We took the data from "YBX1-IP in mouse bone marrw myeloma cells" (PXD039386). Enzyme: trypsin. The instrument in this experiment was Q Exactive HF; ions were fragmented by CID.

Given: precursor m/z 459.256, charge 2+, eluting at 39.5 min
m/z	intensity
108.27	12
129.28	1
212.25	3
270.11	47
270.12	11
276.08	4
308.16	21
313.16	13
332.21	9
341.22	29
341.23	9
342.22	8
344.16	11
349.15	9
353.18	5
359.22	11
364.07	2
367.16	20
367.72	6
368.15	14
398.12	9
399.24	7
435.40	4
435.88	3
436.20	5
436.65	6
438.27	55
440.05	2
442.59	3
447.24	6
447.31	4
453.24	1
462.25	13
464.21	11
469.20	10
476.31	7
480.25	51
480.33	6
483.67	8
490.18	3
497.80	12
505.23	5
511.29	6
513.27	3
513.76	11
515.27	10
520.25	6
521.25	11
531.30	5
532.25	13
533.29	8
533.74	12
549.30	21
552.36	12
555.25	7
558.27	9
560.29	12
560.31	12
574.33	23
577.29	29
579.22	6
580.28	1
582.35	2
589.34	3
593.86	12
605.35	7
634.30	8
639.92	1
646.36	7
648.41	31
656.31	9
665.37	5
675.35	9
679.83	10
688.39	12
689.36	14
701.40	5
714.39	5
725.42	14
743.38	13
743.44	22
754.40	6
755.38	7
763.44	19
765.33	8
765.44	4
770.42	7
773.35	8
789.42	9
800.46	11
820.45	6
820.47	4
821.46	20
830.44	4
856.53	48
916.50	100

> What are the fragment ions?
270.11 b3+, 341.22 y3+, 349.15 b4-H2O+, 367.16 b4+, 438.27 y4+, 480.25 b5+, 577.29 b6+, 648.41 y6+, 763.44 y7+, 820.45 y8+

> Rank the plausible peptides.
PGDPLPPPK (good)

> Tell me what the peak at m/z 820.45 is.
The peak at m/z 820.45 comes from y8+, that is, the last 8 residues (GDPLPPPK), charge 1+.

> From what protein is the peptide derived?
Eukaryotic translation initiation factor 3 subunit G (Eif3g, Q9Z1D1), residues 49 to 57.

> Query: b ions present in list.
b3, b4, b5 and b6.